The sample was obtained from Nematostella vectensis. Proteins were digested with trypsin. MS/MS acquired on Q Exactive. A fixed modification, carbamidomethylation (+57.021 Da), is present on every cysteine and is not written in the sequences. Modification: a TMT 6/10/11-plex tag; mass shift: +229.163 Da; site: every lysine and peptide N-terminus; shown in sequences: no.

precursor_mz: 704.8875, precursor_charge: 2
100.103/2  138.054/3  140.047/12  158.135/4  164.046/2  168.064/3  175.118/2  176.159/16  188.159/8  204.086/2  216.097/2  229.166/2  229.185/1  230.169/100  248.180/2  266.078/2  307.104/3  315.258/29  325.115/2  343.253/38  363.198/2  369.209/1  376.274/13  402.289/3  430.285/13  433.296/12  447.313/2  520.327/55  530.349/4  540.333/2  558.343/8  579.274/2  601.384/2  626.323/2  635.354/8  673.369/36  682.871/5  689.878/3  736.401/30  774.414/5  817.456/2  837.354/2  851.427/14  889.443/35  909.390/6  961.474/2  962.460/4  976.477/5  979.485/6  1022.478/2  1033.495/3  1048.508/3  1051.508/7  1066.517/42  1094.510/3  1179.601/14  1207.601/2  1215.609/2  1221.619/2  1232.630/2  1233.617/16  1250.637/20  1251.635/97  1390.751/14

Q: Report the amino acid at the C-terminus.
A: Lysine (K)

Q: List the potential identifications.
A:
#1 ISQDTDSGK (very high, 99%)

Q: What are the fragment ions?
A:
230.17	tag ion
520.33	y3
1066.52	y8
343.25	b1
673.37	b4
889.44	b6
736.40	y5
315.26	a1
851.43	y6
430.29	b2
376.27	y1
433.30	y2
635.35	y4
558.34	b3
979.49	y7
976.48	b7
774.41	b5
530.35	a3
962.46	y7-NH3
1033.50	b8
1048.51	y8-H2O
402.29	a2
540.33	b3-H2O
216.10	int SQ
961.47	y7-H2O

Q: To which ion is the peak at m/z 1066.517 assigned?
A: m/z 1066.517 is labelled y8, which refers to the last 8 residues (SQDTDSGK), charge 1+.